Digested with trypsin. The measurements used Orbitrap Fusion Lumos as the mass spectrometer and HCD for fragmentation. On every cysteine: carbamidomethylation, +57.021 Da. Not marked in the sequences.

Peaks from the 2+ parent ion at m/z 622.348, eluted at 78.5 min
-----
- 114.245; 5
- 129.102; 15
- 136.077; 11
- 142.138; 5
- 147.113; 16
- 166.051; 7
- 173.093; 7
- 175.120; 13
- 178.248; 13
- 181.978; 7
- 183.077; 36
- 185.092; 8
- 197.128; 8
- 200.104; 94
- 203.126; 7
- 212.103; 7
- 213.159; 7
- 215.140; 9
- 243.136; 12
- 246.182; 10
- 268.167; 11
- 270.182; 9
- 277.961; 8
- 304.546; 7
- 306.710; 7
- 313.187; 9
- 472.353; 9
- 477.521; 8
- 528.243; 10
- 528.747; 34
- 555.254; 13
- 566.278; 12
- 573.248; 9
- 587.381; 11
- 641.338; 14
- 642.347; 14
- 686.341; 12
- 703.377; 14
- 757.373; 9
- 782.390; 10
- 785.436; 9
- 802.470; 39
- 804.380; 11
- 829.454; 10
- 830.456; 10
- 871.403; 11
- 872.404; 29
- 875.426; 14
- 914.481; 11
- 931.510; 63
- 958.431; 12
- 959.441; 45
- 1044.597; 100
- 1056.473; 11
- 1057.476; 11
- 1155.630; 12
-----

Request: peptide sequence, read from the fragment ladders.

The precursor ion (m/z 622.348, charge 2+) has a neutral mass of 1242.681 Da.

Start at 19.018 (water plus a proton) and follow the y series from the C-terminus:
y1 147.113: +128.095 = K
y2 246.182: +99.069 = V
y4 472.353: +226.171 = a mass that would fit L/I + L/I
y5 587.381: +115.028 = D
y7 802.470: +215.089 = a gap that may be N + T, or Q + S (this step gives no order)
y8 931.510: +129.040 = E
y9 1044.597: +113.087 = L/I
Delta mass, final y ion to intact peptide (MH+): 199.09 = a gap that may be A + Q (this step gives no order)

b series, N-terminal end first, starting from the mass of a proton (1.007):
b2 200.104: +199.097 = a gap that may be A + Q (this step gives no order)
b3 313.187: +113.083 = L/I

Together the steps give (199.097 Da)LE(215.089 Da)D(226.171 Da)VK, with each open stretch written as its mass. Read L as L or I.

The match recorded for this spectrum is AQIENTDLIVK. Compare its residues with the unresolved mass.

The gap of 199.097 is AQ, calculated 199.096.
The gap of 215.089 is NT, calculated 215.091.
The gap of 226.171 is LI, calculated 226.168.
Total: 1242.682 Da calculated, 1242.681 Da from the precursor.

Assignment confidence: 0.99
Peaks accounted for: 129.102 -> y(1)-H2O; 147.113 -> y(1); 183.077 -> b(2)-NH3; 200.104 -> b(2); 213.159 -> int IV; 215.140 -> int IE-CO; 243.136 -> int IE; 246.182 -> y(2); 313.187 -> b(3); 472.353 -> y(4); 587.381 -> y(5); 785.436 -> y(7)-NH3; 802.470 -> y(7); 914.481 -> y(8)-NH3; 931.510 -> y(8); 1044.597 -> y(9); 1155.630 -> y(10)-NH3